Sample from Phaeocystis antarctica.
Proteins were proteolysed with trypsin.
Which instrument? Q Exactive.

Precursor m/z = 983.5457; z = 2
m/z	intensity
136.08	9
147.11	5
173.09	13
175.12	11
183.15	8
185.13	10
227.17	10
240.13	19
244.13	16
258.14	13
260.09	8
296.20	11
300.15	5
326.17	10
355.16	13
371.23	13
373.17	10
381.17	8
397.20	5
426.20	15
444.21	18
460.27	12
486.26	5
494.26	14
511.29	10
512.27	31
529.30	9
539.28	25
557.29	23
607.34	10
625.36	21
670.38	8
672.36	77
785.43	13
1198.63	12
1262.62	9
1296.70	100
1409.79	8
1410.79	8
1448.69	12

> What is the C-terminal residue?
That is lysine (K).

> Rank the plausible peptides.
LADGSLIPLTAEIPDLAEK
Posterior probability: 0.99

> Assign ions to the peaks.
147.11 y1
173.09 TA internal
185.13 b2
227.17 LI internal
258.14 y2-H2O
260.09 DGS internal
300.15 b3
326.17 IPD internal
371.23 GSLI internal
373.17 DGSL internal
397.20 PDLA internal
426.20 b5-H2O
444.21 b5
460.27 y4
512.27 PLTAE internal
529.30 a6
539.28 b6-H2O
557.29 b6
625.36 PLTAEI internal
670.38 b7
672.36 y6
785.43 y7
1296.70 y12
1409.79 y13
1410.79 y13 13C